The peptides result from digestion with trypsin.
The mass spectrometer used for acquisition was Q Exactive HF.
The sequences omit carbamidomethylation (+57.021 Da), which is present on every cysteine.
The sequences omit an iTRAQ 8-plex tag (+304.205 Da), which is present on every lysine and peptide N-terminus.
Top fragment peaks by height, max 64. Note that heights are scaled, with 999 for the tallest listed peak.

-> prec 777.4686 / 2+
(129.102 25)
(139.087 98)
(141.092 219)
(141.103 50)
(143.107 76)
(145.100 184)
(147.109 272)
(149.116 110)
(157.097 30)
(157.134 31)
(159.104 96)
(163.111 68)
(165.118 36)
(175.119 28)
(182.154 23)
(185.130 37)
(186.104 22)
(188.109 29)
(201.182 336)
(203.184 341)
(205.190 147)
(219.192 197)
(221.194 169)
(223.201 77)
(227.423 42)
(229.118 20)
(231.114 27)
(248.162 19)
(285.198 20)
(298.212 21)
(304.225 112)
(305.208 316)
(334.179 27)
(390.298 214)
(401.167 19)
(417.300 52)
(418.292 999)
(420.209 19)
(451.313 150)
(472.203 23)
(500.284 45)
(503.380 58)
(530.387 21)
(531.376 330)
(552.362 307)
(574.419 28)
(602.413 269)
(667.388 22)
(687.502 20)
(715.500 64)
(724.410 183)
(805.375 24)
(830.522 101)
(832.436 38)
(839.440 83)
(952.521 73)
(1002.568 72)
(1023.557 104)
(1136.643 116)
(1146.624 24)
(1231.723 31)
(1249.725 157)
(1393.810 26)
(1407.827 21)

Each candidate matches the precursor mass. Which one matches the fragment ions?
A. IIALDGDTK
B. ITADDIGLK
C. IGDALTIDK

Answer: A
Ion types: b and y; matched: 14 for A, 3 for B and 3 for C.

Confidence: 0.99
Fragment matches: int LD at 229.12, int IAL at 298.21, whole tag at 305.21, a1 at 390.30, int LDGD at 401.17, b1 at 418.29, y1 at 451.31, a2 at 503.38, b2 at 531.38, y2 at 552.36, a3 at 574.42, b3 at 602.41, y3 at 667.39, a4 at 687.50, b4 at 715.50, y4 at 724.41, b5 at 830.52, y5 at 839.44, y6 at 952.52, b7 at 1002.57, y7 at 1023.56, y8 at 1136.64